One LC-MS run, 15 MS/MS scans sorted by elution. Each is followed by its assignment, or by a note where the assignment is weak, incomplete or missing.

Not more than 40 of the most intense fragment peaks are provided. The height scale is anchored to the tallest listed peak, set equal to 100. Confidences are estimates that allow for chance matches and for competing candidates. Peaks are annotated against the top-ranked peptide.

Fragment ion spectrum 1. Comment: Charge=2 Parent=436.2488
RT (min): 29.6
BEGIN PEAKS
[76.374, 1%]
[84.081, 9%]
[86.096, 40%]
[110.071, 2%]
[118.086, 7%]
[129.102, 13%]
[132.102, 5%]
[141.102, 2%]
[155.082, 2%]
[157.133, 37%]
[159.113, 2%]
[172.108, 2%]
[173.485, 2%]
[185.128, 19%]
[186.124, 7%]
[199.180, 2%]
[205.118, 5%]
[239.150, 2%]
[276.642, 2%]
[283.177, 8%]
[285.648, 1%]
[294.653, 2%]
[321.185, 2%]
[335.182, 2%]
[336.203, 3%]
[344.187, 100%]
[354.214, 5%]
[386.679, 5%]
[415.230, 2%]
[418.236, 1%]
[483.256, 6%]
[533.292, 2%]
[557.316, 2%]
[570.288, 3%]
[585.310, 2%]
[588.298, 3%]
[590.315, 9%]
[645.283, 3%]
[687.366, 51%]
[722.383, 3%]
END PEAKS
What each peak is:
84.08: imm(K-17)
86.10: imm(L/I)
118.09: y1
155.08: int. PG
157.13: a2
185.13: b2
186.12: int. GK
205.12: y2
283.18: int. PGK
335.18: y7-18^2
344.19: y7^2
354.21: int. PGKA
483.26: int. PGKAE
533.29: y5
570.29: int. PGKAES
590.32: y6
687.37: y7
Best match: ALPGKAESV
Probability correct: 0.90
Next best: -
Theoretical neutral mass: 870.4811 Da
Protein: Period circadian protein homolog 2 (PER2, O15055)

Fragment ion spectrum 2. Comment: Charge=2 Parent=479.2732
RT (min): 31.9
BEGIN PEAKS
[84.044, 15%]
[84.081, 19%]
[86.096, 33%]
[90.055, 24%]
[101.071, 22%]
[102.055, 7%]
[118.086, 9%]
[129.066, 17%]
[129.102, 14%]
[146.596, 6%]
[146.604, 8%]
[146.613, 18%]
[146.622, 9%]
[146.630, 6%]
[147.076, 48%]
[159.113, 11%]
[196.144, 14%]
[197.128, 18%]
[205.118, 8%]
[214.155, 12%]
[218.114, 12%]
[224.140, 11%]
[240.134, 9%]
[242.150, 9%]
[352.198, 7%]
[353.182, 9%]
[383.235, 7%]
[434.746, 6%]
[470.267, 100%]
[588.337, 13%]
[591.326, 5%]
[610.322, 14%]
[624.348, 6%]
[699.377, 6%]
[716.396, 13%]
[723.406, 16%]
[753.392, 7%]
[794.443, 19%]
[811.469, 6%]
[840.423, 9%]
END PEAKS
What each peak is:
84.04: imm(E-18)
84.08: imm(K-17)
86.10: imm(L/I)
90.06: y1
101.07: a1
102.06: imm(E)
129.07: y2-18
147.08: y2
214.16: a2
218.11: y3
224.14: b2-18
242.15: b2
352.20: b3-18
353.18: b3-17
434.75: b8^2
470.27: precursor-18^2
588.34: y6
610.32: b5-17
699.38: y7-17
716.40: y7
723.41: b6-17
794.44: b7-17
811.47: b7
Best match: QLQKELAGA
Probability correct: 0.70
Next best: QLQEKLAGA (0.25)

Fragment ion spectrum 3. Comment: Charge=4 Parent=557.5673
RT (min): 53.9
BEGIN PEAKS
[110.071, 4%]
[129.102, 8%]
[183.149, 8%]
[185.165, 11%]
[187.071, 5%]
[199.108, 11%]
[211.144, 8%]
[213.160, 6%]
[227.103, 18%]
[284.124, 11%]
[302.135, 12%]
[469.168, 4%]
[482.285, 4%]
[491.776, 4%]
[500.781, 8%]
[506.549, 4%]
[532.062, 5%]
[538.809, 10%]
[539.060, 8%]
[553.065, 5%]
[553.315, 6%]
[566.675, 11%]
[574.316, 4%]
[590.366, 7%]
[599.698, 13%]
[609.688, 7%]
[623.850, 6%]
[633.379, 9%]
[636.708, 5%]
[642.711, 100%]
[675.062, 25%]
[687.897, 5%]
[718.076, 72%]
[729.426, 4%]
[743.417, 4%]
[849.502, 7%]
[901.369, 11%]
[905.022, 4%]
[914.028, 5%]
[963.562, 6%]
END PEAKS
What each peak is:
110.07: imm(H)
183.15: int. PL-28
185.17: int. LV-28
187.07: y2-18
199.11: int. PE-28
211.14: int. PL
213.16: int. LV
227.10: int. PE
284.12: y3-18
302.14: y3
482.29: y9-18^2
553.07: precursor-18^4
553.32: precursor-17^4
566.68: b15^3
599.70: b16^3
623.85: b11^2
642.71: b17^3
675.06: b18^3
687.90: b12^2
718.08: b19^3
849.50: b15^2
963.56: b17^2
Best match: VPEHGRKDTIIKPLLVEPEG
Probability correct: 0.90
Next best: -
Theoretical neutral mass: 2226.2372 Da
Protein: Alpha-2-macroglobulin (A2M, Q7SIH1)

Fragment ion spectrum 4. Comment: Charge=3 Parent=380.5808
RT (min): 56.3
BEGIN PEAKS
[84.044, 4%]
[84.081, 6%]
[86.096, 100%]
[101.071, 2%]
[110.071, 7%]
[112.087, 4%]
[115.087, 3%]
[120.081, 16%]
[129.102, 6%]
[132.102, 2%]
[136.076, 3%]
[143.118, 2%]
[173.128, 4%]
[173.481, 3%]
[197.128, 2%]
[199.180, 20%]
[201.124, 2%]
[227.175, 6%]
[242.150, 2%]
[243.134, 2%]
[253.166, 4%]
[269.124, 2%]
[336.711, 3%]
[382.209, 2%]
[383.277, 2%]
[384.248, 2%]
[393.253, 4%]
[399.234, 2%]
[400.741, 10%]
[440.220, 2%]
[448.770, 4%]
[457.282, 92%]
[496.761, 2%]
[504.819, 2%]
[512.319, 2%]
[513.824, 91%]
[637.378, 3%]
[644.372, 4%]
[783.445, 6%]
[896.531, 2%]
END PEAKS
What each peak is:
84.04: imm(E-18)
86.10: imm(L/I)
101.07: imm(Q)
112.09: imm(R-17)
132.10: y1
199.18: a2
227.18: b2
242.15: y2-18
243.13: y2-17
383.28: int. LLR
399.23: y3-17
400.74: y6^2
448.77: y7-17^2
457.28: y7^2
504.82: b8^2
512.32: int. LLRE
513.82: y8^2
644.37: y5
783.45: y6-17
896.53: y7-17
Best match: ILLREVRQL
Probability correct: 0.98
Next best: -
Theoretical neutral mass: 1138.7186 Da
Protein: Cytoplasmic dynein 2 heavy chain 1 (DYNC2H1, Q8NCM8)

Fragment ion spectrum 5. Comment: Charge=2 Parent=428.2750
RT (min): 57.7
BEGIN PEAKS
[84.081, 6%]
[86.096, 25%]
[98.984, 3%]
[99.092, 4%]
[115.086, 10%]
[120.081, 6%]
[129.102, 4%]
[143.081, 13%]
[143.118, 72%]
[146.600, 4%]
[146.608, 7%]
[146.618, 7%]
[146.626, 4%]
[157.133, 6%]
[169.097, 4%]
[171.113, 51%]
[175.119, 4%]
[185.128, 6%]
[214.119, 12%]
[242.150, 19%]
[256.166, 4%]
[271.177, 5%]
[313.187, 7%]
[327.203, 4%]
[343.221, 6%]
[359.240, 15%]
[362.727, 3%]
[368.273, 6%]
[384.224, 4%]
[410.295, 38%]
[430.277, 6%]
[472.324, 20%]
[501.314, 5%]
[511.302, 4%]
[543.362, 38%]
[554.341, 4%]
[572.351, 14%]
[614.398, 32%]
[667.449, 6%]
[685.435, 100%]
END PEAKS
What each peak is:
86.10: imm(L/I)
115.09: int. AA-28
143.08: int. AA
143.12: a2
157.13: int. AL-28
171.11: b2
185.13: int. AL
214.12: int. AAA
242.15: b3
256.17: int. AAL
271.18: y2-17
313.19: b4
327.20: int. AAAL
343.22: y7^2
359.24: y3
362.73: b8^2
384.22: b5
472.32: y4
543.36: y5
614.40: y6
685.44: y7
Best match: AVAAALARL
Probability correct: 0.90
Next best: -
Theoretical neutral mass: 854.5338 Da
Protein: Signal peptide peptidase-like 2B (SPPL2B, Q8TCT7)

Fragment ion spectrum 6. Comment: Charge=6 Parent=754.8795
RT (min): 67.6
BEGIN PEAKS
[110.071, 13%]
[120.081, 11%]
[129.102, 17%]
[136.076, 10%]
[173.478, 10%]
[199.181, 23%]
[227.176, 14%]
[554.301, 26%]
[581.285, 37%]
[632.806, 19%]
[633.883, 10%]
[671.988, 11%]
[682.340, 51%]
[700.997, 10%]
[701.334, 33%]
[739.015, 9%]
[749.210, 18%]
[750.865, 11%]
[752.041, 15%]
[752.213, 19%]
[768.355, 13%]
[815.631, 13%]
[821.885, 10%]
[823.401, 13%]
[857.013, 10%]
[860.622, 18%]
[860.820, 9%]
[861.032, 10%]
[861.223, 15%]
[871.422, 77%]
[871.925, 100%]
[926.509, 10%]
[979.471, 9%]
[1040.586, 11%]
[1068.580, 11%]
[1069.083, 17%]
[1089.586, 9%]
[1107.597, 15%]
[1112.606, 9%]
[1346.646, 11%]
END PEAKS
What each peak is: no assignments
Best match: unknown

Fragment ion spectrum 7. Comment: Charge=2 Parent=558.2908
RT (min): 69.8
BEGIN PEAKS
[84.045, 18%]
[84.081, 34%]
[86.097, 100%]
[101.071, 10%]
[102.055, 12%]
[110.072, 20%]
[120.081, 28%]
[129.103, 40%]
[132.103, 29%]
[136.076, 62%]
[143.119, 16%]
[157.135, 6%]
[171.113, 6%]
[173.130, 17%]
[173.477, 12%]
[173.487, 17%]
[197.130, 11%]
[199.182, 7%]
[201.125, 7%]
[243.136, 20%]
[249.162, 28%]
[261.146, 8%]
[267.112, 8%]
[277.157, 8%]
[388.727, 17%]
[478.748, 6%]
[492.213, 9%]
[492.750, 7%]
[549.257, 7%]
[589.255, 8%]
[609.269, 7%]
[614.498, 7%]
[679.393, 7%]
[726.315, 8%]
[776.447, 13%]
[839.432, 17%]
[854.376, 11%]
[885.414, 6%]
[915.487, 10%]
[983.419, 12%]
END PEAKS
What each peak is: no assignments
Best match: not identified

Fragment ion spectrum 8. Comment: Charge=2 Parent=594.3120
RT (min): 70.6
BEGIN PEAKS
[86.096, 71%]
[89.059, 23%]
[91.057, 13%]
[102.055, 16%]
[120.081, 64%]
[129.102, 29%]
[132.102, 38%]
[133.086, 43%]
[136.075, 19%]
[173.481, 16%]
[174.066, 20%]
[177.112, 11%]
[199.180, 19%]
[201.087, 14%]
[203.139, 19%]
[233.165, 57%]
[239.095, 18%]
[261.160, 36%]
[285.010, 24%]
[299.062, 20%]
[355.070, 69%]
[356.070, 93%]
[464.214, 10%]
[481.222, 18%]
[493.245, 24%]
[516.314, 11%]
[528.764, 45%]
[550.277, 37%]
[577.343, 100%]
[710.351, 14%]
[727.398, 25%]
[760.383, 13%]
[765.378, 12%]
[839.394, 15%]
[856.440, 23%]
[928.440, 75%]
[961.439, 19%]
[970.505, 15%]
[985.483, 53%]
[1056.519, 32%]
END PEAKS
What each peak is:
86.10: imm(L/I)
102.06: imm(E)
132.10: y1
203.14: y2
493.25: b8^2
528.76: b9^2
727.40: b6
856.44: b7
985.48: b8
1056.52: b9
Best match: KLQDEIEEAL
Probability correct: 0.80
Next best: -

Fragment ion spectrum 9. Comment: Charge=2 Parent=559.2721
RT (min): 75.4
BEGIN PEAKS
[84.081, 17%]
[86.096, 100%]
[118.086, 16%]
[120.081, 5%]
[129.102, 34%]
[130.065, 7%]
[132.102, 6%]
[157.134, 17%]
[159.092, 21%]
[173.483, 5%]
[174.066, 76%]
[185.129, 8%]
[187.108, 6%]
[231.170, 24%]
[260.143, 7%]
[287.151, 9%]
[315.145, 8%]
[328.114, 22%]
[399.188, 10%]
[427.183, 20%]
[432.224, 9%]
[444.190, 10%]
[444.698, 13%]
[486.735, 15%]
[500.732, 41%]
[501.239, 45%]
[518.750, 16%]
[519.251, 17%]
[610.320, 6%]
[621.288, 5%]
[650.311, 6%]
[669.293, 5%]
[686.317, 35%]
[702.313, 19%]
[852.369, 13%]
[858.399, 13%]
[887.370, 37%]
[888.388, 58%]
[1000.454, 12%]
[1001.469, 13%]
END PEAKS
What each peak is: no assignments
Best match: no confident match

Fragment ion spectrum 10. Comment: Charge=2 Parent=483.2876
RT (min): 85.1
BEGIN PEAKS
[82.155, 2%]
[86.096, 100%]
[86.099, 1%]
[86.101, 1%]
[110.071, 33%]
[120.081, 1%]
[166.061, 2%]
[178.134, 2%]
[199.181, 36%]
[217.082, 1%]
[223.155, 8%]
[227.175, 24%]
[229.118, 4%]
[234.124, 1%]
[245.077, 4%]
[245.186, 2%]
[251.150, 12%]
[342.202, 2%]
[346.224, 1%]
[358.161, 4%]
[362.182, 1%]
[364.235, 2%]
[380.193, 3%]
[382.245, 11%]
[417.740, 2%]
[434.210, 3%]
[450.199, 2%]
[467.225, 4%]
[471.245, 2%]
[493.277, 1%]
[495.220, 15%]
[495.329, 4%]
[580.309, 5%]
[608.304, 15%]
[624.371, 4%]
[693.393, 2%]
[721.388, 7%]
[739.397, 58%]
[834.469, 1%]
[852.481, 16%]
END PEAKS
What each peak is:
86.10: imm(L/I)
110.07: imm(H)
199.18: a2
217.08: int. DE-28
223.16: int. IH-28
227.18: b2
229.12: int. LD
245.08: int. DE
245.19: y2
251.15: int. IH
342.20: b3
358.16: int. LDE
362.18: int. EIH-18
364.24: y3-18
380.19: int. EIH
382.25: y3
417.74: b7^2
471.25: b4
493.28: int. EIHL
495.22: int. DEIH
495.33: y4
624.37: y5
693.39: a6
721.39: b6
739.40: y6
834.47: b7
852.48: y7
Best match: ILDEIHLL
Probability correct: 0.60
Next best: IIDEIHLL (0.40)

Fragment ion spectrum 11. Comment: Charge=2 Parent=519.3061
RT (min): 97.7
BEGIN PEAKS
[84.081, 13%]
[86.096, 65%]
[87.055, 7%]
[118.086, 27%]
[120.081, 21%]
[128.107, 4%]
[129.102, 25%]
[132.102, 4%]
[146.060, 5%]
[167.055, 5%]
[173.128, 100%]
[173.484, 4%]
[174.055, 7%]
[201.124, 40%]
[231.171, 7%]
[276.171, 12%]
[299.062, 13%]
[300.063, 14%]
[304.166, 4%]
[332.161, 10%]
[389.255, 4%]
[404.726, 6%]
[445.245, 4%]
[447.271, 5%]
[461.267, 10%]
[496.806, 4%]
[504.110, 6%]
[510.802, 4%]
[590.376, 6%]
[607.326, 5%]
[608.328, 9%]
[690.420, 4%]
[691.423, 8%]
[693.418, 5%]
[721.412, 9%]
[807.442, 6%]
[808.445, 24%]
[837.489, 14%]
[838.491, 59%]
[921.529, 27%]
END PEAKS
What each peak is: no assignments
Best match: none found

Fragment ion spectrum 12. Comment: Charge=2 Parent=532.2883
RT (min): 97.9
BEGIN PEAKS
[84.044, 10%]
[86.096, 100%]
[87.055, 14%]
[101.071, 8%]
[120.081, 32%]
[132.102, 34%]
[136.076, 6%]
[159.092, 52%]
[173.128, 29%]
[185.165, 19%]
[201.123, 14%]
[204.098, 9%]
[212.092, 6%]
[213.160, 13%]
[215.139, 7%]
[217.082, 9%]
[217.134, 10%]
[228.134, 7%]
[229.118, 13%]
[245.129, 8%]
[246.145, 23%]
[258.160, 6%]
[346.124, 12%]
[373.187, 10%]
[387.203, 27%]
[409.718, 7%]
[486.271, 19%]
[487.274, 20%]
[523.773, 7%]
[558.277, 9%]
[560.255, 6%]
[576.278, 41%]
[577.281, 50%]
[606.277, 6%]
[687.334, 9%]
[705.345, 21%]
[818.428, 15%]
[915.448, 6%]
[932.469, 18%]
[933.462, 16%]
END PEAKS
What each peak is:
84.04: imm(E-18)
86.10: imm(L/I)
87.06: imm(N)
120.08: imm(F)
132.10: y1
173.13: int. LS-28
185.17: a2
201.12: int. LS
213.16: b2
217.08: int. SE
228.13: y2-18
229.12: y2-17
246.15: y2
346.12: int. SEE
523.77: precursor-17^2
558.28: b5
687.33: b6-18
705.35: b6
818.43: b7
915.45: b8-17
932.47: b8
Best match: VLSEEFLNL
Probability correct: 0.65
Next best: TVEEVFLNL (0.30)

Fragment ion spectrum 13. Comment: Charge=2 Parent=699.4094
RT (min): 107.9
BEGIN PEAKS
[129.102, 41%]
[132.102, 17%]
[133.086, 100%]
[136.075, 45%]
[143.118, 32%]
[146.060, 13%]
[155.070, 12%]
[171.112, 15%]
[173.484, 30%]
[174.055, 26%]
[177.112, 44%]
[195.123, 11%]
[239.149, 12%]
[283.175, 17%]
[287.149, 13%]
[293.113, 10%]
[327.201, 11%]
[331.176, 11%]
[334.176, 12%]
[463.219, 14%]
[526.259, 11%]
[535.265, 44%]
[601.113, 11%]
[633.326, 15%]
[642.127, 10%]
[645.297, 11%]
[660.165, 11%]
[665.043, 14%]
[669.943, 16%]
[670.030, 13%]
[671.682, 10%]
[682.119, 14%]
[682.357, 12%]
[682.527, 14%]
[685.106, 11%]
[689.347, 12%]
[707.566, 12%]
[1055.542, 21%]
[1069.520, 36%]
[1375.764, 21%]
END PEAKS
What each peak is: no assignments
Best match: unidentified

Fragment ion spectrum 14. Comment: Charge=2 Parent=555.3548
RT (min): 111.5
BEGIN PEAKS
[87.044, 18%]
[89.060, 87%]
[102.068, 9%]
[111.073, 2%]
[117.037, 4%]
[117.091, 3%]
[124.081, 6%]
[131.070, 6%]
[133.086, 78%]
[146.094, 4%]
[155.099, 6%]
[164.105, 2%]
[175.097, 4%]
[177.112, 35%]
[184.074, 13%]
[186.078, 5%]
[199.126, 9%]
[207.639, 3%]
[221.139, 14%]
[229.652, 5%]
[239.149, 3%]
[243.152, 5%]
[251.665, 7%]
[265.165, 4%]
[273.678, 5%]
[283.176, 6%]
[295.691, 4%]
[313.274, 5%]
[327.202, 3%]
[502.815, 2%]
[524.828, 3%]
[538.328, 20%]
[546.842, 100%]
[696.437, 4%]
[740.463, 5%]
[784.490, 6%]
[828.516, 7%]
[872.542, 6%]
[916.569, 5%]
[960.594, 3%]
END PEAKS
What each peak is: no assignments
Best match: no confident match

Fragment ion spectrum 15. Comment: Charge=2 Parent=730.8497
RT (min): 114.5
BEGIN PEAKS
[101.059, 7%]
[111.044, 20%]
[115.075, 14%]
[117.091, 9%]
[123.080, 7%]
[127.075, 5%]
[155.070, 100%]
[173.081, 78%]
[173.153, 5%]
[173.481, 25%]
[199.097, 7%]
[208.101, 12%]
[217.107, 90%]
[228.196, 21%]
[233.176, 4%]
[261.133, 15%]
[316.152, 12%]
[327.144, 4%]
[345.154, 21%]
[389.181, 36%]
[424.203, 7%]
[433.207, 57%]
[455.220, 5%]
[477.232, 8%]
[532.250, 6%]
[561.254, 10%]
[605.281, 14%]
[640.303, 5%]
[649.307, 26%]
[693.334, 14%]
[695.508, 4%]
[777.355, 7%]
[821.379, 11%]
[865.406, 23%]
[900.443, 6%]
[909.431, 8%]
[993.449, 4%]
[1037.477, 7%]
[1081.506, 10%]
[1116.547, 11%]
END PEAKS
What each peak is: no assignments
Best match: no confident match

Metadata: In terms of species, the sample is from Homo sapiens. The study characterises the HLA class I immunopeptidome of an Ewing sarcoma cell line expressing HLA-A*02:01 to find presented epitopes of the tumour-associated antigen LOXHD1. Cells were analysed before and after interferon gamma exposure, and the eluted peptides were fractionated into pools before LC-MS. Recorded for this sample: run type: fraction series; strain: SK-N-MC expressing HLA-A*02:01; material: cells; health: Ewing sarcoma; treatment: interferon gamma; dose: 100 IU/mL; time: 24 h; extract: HLA class I peptides (bb7.2 immunoprecipitation); fraction: 1. The peptides under study were measured in the absence of a protease digestion step. The mass spectrometer used was Orbitrap Fusion, with HCD as the fragmentation method.